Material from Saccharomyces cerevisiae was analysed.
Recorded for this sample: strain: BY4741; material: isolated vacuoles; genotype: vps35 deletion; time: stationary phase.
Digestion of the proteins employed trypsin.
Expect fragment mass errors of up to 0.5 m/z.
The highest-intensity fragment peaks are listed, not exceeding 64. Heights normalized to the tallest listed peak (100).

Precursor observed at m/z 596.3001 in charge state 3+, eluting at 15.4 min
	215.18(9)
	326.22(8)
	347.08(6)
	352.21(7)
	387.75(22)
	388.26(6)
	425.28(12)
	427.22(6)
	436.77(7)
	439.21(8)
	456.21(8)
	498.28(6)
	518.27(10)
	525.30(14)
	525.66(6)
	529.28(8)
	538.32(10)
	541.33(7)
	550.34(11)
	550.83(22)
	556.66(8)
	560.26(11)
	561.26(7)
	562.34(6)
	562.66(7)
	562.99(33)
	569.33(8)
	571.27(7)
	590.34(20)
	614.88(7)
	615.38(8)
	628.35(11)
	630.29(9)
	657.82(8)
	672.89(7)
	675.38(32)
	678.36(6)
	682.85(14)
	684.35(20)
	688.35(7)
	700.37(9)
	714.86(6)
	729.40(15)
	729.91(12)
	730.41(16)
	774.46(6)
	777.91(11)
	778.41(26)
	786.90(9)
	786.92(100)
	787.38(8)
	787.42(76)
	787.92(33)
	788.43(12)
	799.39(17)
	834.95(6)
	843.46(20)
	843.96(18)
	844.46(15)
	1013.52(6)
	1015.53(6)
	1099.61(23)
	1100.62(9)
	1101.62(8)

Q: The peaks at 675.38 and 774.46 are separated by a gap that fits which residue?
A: Observed 99.08, residue mass 99.07, matched to valine (V).

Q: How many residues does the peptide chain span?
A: Its length is 15 residues.

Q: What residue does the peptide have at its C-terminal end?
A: It is lysine (K).

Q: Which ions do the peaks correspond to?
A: 538.32 is y(4) | 675.38 is y(5) +H | 774.46 is y(6) +V | 387.75 is y(6)^2 | 1099.61 is y(9) +PLD | 550.34 is y(9)^2 | 729.40 is y(12)^2 +DDK | 786.92 is y(13)^2 +D | 525.30 is y(13)^3 | 843.46 is y(14)^2 +L | 562.99 is y(14)^3 | 215.18 is b(2) +TL | 560.26 is b(5) +DDD | 688.35 is b(6) +K | 1013.52 is b(9) +PLD | 682.85 is b(12)^2 +VHD | 541.33 is y(9)-18^2 | 777.91 is y(13)-18^2 | 427.22 is b(4)-18 | 498.28 is b(9)-18^2 | 556.66 is b(10)^2 or y(14)-18^3 | 590.34 is precursor-18^3 | 1100.62 is y(9) 13C

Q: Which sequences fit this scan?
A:
- TLDDDKPLDVHDYIK | 0.99

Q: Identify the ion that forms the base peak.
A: m/z 786.92 is identified as y(13)^2, representing the last 13 residues (DDDKPLDVHDYIK), charge 2+.

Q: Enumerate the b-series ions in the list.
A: b2, b5, b6, b9 and b12.

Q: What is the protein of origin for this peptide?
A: UBX domain-containing protein 7 (UBX7, P38349), residues 193 to 207.

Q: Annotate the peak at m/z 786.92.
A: The m/z 786.92 peak is y(13)^2, meaning the last 13 residues (DDDKPLDVHDYIK), charge 2+.